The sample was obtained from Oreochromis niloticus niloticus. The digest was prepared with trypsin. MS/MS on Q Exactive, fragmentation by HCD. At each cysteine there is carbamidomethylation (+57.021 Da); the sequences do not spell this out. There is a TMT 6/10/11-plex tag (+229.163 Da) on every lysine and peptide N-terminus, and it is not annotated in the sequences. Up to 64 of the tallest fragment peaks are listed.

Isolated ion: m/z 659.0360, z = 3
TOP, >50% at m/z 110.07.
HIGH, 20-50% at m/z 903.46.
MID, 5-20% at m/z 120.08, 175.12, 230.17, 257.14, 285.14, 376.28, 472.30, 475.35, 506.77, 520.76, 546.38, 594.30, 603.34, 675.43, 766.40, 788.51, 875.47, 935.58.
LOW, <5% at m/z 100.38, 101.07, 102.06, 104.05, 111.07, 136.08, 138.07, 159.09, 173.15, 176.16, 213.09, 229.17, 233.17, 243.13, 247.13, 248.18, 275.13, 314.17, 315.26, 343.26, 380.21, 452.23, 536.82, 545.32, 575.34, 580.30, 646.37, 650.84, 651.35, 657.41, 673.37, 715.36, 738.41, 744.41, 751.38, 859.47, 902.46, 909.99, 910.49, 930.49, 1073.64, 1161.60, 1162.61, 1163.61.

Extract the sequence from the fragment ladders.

The precursor's neutral mass is 1974.086 Da, given m/z 659.0360 and charge 3+.

y ions in order from the C-terminus, measured from water plus a proton (19.018):
y1 376.28: +357.26 = K(+229.16)
y2 475.35: +99.07 = V
y3 546.38: +71.03 = A
y4 675.43: +129.05 = E
y5 788.51: +113.08 = L/I
y6 935.58: +147.07 = F
Between the last y ion and the whole peptide (MH+): 1039.51 = a gap (residues unknown)

b series, read from the N-terminus, beginning at a proton (1.007):
b1 343.26: +342.25 = L/I with the terminal +229.16
b2 472.30: +129.04 = E
b3 603.34: +131.04 = M
b4 766.40: +163.06 = Y
b5 903.46: +137.06 = H

Between the cleavages of b 903.46 and y 935.58, by the precursor mass: 137.06 = H

With a calculated mass of 1974.080 Da, IEMYHHFIEAVK is the matched peptide. Telling L from I takes more than these masses.

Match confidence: confident
Fragment ions: y1+ 376.28; y2+ 475.35; y3+ 546.38; y4+ 675.43; y5+ 788.51; y6+ 935.58; y7++ 536.82; b1+ 343.26; b2+ 472.30; b3+ 603.34; b4+ 766.40; b5+ 903.46; b5++ 452.23; b6++ 520.76; b7++ 594.30; b8++ 650.84; b9++ 715.36; y4-H2O+ 657.41; a1+ 315.26; a3+ 575.34; a4+ 738.41; a5+ 875.47; int IE 243.13; int HH-CO 247.13; int HF-CO 257.14; int HH 275.13; int HF 285.14; int IEA 314.17; imm E 102.06; imm M 104.05; imm H 110.07; imm F 120.08; imm Y 136.08; whole tag 230.17